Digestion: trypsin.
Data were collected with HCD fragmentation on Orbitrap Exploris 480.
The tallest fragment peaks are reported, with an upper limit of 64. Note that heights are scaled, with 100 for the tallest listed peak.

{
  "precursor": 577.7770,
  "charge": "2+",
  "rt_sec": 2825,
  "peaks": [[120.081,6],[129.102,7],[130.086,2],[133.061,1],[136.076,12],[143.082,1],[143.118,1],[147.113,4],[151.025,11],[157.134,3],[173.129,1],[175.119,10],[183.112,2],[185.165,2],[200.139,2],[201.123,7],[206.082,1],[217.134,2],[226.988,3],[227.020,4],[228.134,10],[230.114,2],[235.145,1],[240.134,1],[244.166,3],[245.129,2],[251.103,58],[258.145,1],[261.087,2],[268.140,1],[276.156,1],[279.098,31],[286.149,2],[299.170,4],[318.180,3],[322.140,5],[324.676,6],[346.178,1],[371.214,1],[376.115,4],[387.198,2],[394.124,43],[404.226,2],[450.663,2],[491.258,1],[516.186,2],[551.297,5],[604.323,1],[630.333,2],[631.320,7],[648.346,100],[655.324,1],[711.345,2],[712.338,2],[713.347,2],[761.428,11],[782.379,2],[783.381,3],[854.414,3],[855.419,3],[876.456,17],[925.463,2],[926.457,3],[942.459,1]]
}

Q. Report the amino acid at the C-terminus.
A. Arginine, R.

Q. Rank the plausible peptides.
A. DYDIPFTQR 0.99

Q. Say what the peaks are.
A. [(175.119, "y1"), (404.226, "y3"), (551.297, "y4"), (648.346, "y5"), (324.676, "y5(2+)"), (761.428, "y6"), (876.456, "y7"), (279.098, "b2"), (394.124, "b3"), (286.149, "y2-17"), (387.198, "y3-17"), (630.333, "y5-18"), (631.320, "y5-17"), (261.087, "b2-18"), (376.115, "b3-18"), (251.103, "a2"), (217.134, "PF-28 internal"), (230.114, "TQ internal"), (245.129, "PF internal"), (346.178, "PFT internal"), (120.081, "imm(F)"), (136.076, "imm(Y)")]

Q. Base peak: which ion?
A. The ion y5 gives the peak at m/z 648.346; it corresponds to the last 5 residues (PFTQR), charge 1+.

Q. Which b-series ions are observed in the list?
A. b2 and b3.

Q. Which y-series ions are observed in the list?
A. y1, y3, y4, y5, y6 and y7.

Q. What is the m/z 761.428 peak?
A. Assignment for m/z 761.428: y6, i.e. the last 6 residues (IPFTQR), charge 1+.